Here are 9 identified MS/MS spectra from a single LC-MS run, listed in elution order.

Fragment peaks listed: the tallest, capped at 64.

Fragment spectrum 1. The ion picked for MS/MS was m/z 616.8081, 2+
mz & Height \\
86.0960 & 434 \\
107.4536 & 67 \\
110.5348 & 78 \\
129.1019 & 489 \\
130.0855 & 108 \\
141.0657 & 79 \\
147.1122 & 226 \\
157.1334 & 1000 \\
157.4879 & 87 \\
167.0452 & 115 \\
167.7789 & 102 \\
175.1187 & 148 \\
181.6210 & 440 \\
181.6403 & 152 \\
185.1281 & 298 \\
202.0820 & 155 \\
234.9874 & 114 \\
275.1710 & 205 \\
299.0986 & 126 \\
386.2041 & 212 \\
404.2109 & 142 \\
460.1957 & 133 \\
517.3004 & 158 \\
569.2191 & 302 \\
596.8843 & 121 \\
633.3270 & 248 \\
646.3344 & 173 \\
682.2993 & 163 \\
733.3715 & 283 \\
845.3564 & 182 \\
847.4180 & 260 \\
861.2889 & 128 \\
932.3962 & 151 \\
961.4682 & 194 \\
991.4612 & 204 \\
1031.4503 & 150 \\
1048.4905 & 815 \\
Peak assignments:
157.1334 a2
1048.4905 y9
129.1019 y1-H2O
86.0960 immonium L/I
185.1281 b2
733.3715 y6
847.4180 y7
147.1122 y1
386.2041 b4
275.1710 y2
961.4682 y8
646.3344 y5
517.3004 y4
202.0820 SN internal
1031.4503 y9-NH3
404.2109 y3
130.0855 y1-NH3
ID: ALSNNSELEQK, 99%
Molecular formula: C50H85N15O21 | Bonds covered: 9 of 10 | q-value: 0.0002 | Order not shown by the fragments: A1-L2

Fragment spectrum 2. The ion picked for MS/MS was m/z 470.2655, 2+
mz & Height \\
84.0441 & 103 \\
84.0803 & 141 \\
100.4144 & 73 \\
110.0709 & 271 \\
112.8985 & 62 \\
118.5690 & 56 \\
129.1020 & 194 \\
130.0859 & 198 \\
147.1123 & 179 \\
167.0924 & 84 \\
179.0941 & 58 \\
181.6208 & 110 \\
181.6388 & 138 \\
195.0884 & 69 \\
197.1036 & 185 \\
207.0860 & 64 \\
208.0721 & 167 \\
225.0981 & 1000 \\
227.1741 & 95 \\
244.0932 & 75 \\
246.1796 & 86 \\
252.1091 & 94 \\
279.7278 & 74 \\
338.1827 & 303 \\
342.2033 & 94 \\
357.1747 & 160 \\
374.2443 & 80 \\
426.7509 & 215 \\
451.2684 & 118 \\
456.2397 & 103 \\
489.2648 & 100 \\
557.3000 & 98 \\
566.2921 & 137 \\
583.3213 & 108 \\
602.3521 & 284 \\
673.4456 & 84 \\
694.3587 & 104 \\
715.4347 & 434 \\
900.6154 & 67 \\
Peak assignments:
225.0981 b2
715.4347 y6
338.1827 b3
602.3521 y5
110.0709 immonium H
426.7509 y7^2+
130.0859 y1-NH3
129.1020 y1-H2O
197.1036 a2
147.1123 y1
357.1747 LDQ internal
84.0803 immonium K-NH3
566.2921 b5
451.2684 b4
694.3587 b6
84.0441 immonium Q-NH3
489.2648 y4
227.1741 IL internal
342.2033 ILD internal
246.1796 y2
374.2443 y3
244.0932 DQ internal
207.0860 b2-H2O
ID: SHILDQVK, 99%
Molecular formula: C41H70N12O13 | Bonds covered: 7 of 7 | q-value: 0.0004 | Order not shown by the fragments: none

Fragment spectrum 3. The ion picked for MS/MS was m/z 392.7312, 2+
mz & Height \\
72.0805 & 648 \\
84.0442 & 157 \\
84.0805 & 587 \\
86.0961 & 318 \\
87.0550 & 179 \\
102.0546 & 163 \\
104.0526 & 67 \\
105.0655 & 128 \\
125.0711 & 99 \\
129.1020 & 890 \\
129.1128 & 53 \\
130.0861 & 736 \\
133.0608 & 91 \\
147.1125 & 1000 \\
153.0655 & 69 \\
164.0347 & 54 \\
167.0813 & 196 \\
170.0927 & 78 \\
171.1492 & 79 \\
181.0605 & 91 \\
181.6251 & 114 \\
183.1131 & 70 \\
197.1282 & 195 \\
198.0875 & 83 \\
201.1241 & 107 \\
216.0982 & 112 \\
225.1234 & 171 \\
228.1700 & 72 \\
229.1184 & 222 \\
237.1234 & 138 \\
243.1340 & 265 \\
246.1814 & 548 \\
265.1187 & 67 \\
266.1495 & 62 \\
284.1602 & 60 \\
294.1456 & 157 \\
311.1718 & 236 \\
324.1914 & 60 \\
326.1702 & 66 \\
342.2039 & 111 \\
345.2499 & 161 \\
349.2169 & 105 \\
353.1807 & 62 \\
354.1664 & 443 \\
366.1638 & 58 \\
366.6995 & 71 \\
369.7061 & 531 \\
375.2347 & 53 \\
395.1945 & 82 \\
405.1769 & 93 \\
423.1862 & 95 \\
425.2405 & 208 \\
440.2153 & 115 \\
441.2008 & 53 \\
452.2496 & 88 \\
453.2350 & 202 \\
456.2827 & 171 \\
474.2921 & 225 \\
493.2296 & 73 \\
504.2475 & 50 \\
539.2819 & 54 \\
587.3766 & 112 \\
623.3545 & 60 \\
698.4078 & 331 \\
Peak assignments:
147.1125 y1
129.1020 y1-H2O
130.0861 y1-NH3
72.0805 immonium V
84.0805 immonium K-NH3
246.1814 y2
698.4078 y6-NH3
86.0961 immonium L/I
243.1340 LE internal
311.1718 b3
474.2921 y4
229.1184 EV internal
225.1234 LE-H2O internal
456.2827 y4-H2O
102.0546 immonium E
345.2499 y3
294.1456 b3-NH3
84.0442 immonium E-H2O
440.2153 b4
587.3766 y5
342.2039 LEV internal
201.1241 EV-CO internal
349.2169 y6-H2O^2+
423.1862 b4-NH3
181.0605 b2-NH3
198.0875 b2
170.0927 a2
228.1700 y2-H2O
324.1914 LEV-H2O internal
539.2819 b5
ID: S[Dehydrated]QLEVVK, 90%
Molecular formula: C35H61N9O11 | Bonds covered: 5 of 6 | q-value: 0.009 | Order not shown by the fragments: S1-Q2

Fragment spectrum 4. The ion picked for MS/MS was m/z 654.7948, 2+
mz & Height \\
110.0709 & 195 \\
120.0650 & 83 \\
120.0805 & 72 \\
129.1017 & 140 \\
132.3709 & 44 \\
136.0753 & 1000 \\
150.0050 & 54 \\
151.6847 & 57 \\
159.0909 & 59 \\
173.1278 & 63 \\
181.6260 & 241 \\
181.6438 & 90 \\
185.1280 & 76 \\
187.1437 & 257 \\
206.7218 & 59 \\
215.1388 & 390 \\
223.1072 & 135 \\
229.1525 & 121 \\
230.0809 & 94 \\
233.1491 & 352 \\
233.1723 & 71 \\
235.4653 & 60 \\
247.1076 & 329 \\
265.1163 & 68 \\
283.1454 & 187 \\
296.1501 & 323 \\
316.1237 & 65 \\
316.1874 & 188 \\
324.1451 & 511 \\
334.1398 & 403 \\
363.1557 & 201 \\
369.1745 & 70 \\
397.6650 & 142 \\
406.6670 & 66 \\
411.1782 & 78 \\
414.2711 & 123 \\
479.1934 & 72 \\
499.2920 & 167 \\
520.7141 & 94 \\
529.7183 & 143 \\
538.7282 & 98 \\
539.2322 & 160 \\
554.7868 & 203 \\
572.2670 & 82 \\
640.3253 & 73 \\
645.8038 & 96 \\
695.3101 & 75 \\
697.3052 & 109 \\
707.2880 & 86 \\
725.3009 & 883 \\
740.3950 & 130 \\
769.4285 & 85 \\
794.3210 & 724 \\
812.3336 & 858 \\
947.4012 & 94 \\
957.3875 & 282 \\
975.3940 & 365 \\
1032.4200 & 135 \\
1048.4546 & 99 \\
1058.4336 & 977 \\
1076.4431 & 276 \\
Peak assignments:
136.0753 immonium Y
1058.4336 b9-H2O
725.3009 b6
812.3336 b7
794.3210 b7-H2O
324.1451 b2
215.1388 y2-H2O
975.3940 b8
233.1491 y2
247.1076 YT-H2O internal
296.1501 a2
957.3875 b8-H2O
1076.4431 b9
363.1557 b6^2+
110.0709 immonium H
316.1874 y3-H2O
539.2322 b4
529.7183 b9-H2O^2+
397.6650 b7-H2O^2+
697.3052 a6
1048.4546 a9
538.7282 b9^2+
947.4012 a8
707.2880 b6-H2O
120.0650 y1
411.1782 b3
479.1934 b8-H2O^2+
265.1163 YT internal
406.6670 b7^2+
159.0909 immonium W
ID: HWSQDASYTLT, 99%
Molecular formula: C58H81N15O20 | Bonds covered: 8 of 10 | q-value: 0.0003 | Order not shown by the fragments: H1-W2, D5-A6

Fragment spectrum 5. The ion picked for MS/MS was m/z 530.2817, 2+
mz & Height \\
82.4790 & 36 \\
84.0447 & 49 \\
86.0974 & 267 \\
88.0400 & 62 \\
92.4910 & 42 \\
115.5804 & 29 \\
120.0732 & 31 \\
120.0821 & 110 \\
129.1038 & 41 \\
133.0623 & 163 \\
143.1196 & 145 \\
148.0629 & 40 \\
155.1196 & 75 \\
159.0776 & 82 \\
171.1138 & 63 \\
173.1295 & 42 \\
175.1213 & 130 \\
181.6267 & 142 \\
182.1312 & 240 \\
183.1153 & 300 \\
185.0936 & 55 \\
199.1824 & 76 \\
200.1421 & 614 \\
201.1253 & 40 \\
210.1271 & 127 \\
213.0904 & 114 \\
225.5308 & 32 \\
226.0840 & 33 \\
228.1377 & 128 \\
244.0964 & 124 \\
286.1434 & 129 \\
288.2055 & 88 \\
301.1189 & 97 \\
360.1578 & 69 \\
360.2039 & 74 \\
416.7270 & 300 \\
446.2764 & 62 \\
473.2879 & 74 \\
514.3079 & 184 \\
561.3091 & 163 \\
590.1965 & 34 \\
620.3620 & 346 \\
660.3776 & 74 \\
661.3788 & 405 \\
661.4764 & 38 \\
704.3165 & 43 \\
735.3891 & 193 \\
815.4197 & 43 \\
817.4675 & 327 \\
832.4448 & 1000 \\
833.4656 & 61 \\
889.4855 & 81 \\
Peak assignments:
832.4448 y7
200.1421 a2
620.3620 y5
416.7270 y7^2+
86.0974 immonium L/I
735.3891 y6
175.1213 y1
228.1377 b2
210.1271 b2-H2O
213.0904 PD internal
120.0821 immonium F
360.2039 y3
473.2879 y4
360.1578 PDF internal
88.0400 immonium D
185.0936 PD-CO internal
84.0447 immonium Q-NH3
815.4197 y7-NH3
ID: QVPDFLNAR, 99%
Molecular formula: C47H74N14O14 | Bonds covered: 6 of 8 | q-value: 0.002 | Order not shown by the fragments: Q1-V2, N7-A8

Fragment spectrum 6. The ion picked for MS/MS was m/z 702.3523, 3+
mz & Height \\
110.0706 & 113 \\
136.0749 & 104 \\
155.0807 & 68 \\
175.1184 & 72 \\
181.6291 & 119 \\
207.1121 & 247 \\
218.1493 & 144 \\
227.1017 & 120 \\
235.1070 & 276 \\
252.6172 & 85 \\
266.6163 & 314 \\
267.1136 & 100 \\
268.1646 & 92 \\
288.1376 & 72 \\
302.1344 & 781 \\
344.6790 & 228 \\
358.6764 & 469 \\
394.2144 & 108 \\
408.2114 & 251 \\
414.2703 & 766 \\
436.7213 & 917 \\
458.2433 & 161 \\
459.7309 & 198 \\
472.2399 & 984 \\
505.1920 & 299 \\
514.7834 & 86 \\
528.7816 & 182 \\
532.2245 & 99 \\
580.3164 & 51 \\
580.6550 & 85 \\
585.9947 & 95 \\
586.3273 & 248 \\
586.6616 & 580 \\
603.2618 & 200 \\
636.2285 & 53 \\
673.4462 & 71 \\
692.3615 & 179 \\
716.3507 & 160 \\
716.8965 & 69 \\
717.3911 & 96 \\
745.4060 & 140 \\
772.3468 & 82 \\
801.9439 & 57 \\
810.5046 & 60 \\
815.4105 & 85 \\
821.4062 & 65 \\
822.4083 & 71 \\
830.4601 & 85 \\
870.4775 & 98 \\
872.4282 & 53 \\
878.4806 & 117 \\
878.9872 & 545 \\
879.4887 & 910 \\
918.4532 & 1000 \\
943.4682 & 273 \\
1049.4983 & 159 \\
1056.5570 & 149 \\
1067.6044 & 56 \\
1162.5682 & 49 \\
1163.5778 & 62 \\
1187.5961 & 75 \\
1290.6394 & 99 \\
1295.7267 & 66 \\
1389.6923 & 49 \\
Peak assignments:
918.4532 y8
472.2399 b10^2+
436.7213 b9^2+
302.1344 b6^2+
414.2703 y4
358.6764 b7^2+
266.6163 b5^2+
505.1920 PEYD internal
943.4682 b10
408.2114 b8^2+
603.2618 b6
459.7309 y8^2+
528.7816 b11^2+
692.3615 y6
716.3507 b7
1049.4983 y9
1056.5570 b11
218.1493 y2
227.1017 PE internal
110.0706 immonium H
136.0749 immonium Y
1290.6394 y12
532.2245 b5
268.1646 PVA internal
815.4105 b8
1187.5961 b12
821.4062 y7
1163.5778 y10 M+1
872.4282 b9
1162.5682 y10
ID: HEAGHALVGALMPEYDPVAK, 99%
Molecular formula: C94H145N25O28S | Bonds covered: 12 of 19 | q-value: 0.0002 | Order not shown by the fragments: H1-H5, Y15-D16, P17-V18, A19-K20

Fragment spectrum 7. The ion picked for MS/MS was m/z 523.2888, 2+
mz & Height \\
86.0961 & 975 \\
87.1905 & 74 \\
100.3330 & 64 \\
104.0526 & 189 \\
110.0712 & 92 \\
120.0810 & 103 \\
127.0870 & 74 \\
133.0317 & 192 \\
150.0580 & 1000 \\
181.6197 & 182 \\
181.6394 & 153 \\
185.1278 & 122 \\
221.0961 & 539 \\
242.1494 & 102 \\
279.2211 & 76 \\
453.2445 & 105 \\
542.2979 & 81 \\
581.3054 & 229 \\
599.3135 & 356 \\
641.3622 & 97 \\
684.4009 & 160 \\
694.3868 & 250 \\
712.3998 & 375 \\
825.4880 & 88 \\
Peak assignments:
150.0580 y1
86.0961 immonium L/I
221.0961 y2
712.3998 b9
599.3135 b8
694.3868 b9-H2O
581.3054 b8-H2O
104.0526 immonium M
684.4009 a9
185.1278 IA internal
453.2445 b6-H2O
242.1494 b3
825.4880 b10
542.2979 b7
ID: LGAGATAGIIAM, 99%
Molecular formula: C45H80N12O14S | Bonds covered: 6 of 11 | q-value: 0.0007 | Order not shown by the fragments: L1-A3, G4-A7

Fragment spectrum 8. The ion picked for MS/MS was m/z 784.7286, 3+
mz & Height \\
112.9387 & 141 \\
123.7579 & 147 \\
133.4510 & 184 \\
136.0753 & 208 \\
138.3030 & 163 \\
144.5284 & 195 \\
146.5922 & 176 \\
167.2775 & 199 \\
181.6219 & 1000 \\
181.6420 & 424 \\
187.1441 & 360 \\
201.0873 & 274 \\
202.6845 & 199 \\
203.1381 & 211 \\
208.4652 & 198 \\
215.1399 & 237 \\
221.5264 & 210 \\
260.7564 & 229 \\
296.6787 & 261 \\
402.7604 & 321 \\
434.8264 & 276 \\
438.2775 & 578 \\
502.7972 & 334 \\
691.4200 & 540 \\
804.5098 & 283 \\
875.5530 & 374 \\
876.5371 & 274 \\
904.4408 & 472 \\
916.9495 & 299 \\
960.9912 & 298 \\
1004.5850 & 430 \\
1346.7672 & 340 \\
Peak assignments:
438.2775 b8^2+
691.4200 b6
1004.5850 b9
875.5530 b8
1346.7672 b12
502.7972 b9^2+
402.7604 b7^2+
804.5098 b7
296.6787 b5^2+
203.1381 y2
ID: QRIPPVLAELNDPM[Oxidation]EEAETIA, 90%
Molecular formula: C101H166N26O36S | Bonds covered: 7 of 20 | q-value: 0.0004 | Order not shown by the fragments: Q1-P5, L10-D12, P13-T19, I20-A21

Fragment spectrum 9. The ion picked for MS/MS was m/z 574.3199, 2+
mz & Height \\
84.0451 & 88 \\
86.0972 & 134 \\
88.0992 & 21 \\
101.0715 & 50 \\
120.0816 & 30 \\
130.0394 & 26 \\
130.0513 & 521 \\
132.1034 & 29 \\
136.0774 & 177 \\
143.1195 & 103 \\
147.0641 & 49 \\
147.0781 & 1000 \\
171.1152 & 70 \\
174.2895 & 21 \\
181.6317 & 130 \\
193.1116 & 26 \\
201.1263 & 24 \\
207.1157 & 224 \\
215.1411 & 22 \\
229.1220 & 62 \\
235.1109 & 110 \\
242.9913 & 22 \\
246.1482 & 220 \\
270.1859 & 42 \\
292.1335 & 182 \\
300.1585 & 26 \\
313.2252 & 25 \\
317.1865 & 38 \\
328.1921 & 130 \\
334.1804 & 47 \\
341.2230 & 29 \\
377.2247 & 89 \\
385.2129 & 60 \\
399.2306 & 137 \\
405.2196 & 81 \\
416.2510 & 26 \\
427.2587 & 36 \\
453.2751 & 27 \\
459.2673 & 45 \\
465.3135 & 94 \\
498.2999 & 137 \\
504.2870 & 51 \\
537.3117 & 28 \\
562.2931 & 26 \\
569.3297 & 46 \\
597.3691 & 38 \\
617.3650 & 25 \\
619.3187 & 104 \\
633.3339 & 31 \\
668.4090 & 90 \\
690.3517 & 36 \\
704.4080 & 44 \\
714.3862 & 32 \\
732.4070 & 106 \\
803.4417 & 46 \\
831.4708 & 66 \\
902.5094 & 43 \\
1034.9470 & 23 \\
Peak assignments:
147.0781 y1
130.0513 y1-NH3
207.1157 a2
246.1482 y2
292.1335 b3
136.0774 immonium Y
399.2306 y4-NH3
86.0972 immonium L/I
328.1921 IVD internal
235.1109 b2
732.4070 b7
619.3187 b6
143.1195 GI-CO internal
377.2247 a4
84.0451 immonium Q-NH3
405.2196 b4
171.1152 GI internal
831.4708 b8
229.1220 y2-NH3
385.2129 GIVD internal
504.2870 b5
101.0715 immonium Q
334.1804 YGI internal
704.4080 a7
902.5094 b9
270.1859 GIV internal
317.1865 y3
427.2587 VDLV internal
714.3862 b7-H2O
416.2510 y4
300.1585 y3-NH3
ID: AYGIVDLVAVQ, 99%
Molecular formula: C53H86N12O16 | Bonds covered: 9 of 10 | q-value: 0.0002 | Order not shown by the fragments: A1-Y2

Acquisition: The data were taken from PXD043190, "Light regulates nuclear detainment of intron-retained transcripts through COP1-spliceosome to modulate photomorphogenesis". The sample is from Arabidopsis thaliana. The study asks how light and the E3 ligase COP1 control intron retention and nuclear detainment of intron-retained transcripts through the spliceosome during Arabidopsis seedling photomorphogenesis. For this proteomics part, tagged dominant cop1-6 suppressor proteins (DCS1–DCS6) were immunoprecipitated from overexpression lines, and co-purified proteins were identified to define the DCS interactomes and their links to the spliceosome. The sample: genotype: DCS2 overexpression (YFP tag); treatment: immunoprecipitation bait DCS2 (YFP tag). Proteins were cut into peptides with trypsin. The peptide ions were fragmented by HCD; the mass spectrometer was Orbitrap Fusion.